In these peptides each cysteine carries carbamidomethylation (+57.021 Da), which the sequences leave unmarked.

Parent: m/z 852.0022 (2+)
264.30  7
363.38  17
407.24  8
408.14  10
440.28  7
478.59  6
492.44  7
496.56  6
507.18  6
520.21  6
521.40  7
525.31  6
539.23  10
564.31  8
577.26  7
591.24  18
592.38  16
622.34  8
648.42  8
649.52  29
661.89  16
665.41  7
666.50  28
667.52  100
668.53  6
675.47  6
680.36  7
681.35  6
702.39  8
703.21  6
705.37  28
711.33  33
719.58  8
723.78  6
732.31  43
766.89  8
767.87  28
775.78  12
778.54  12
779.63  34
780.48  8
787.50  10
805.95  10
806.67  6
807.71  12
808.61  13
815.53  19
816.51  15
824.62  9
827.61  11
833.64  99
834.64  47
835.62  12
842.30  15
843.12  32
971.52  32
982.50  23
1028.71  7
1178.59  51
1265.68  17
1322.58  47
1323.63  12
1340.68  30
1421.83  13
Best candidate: APLVGSPVHLGPSQPLK(+6.02)
Confidence: firm
Formula: C72[13C]6H129N21O21; Calculated monoisotopic mass: 1701.9873 Da; Bonds covered: 11 of 16; Taxon: Mus musculus; Residues whose order the peaks leave open: A1-P2, H9-L10, P12-Q14, L16-K17
Interpreted peaks: 675.47 is y6, 732.31 is y7, 982.50 is y9, 1178.59 is y11, 1265.68 is y12, 1322.58 is y13, 1421.83 is y14, 711.33 is y14^2+, 767.87 is y15^2+, 525.31 is b6, 622.34 is b7, 971.52 is b10, 1028.71 is b11, 1340.68 is b14, 719.58 is b15^2+, 702.39 is y14-H2O^2+, 264.30 is b3-H2O, 507.18 is b6-H2O, 363.38 is y3 or b4-H2O, 661.89 is y13^2+ or b14-H2O^2+, 843.12 is precursor-H2O^2+

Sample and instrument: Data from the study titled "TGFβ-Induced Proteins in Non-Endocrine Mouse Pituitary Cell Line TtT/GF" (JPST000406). The sample originates from Mus musculus. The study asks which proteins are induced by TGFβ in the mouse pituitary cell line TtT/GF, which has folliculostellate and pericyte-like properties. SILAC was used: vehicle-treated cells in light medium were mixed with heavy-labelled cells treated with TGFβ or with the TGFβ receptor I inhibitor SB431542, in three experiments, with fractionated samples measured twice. Conditions of this sample: strain: TtT/GF; material: cultured cells; silac mix: vehicle (light) and TGFβ (heavy); fraction: fraction 23. Proteolysis: trypsin. Spectrometer: LTQ Orbitrap. The fragment scans are low resolution (about ±0.5 m/z).